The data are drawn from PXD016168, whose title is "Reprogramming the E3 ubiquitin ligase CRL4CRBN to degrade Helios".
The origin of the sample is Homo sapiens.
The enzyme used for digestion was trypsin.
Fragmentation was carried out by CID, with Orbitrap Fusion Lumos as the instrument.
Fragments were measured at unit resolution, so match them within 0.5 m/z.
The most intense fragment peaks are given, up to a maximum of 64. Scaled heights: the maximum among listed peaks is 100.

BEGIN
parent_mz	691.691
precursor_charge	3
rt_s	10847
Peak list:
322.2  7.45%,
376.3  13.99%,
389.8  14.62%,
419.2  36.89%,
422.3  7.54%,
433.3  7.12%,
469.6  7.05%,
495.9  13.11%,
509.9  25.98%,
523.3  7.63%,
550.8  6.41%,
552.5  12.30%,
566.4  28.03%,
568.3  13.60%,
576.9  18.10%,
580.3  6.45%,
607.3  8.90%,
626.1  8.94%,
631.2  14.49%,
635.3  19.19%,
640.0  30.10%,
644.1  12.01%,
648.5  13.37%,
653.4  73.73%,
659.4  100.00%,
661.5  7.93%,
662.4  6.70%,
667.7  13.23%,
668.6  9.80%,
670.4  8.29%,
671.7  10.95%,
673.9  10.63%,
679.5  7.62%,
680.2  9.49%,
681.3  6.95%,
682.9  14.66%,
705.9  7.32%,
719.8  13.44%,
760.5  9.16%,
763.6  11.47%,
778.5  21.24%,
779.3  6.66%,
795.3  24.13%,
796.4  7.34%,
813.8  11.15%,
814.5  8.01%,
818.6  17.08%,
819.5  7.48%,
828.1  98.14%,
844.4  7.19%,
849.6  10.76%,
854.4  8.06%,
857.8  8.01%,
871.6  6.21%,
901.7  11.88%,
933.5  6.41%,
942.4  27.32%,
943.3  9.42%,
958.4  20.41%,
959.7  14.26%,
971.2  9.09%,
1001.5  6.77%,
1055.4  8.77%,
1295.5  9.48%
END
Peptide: [+229.1629]-RPPSGFFLFC[+57.0215]SEFRP
ID confidence: 0.99
Modifications: a TMT 6/10/11-plex tag on the N-terminus and carbamidomethylation on C10
Matched intensity: 45%
Bond coverage: 11 of 14
Protein match: High mobility group protein B3 (HMGB3, O15347)
Neutral mass: 2072.051 Da
Residues whose order the peaks leave open: S4-F6
Identified fragments:
m/z 419.2: y3
m/z 509.9: b7^2
m/z 566.4: b8^2
m/z 580.3: b3
m/z 635.3: y5
m/z 640.0: b9^2
m/z 653.4: b14^3
m/z 719.8: b10^2
m/z 763.6: b11^2
m/z 795.3: y6
m/z 796.4: y6 M+1
m/z 828.1: b12^2
m/z 844.4: y14^2
m/z 854.4: b6-NH3
m/z 871.6: b6
m/z 901.7: b13^2
m/z 942.4: y7
m/z 943.3: y7 M+1
m/z 1001.5: b7-NH3
m/z 1055.4: y8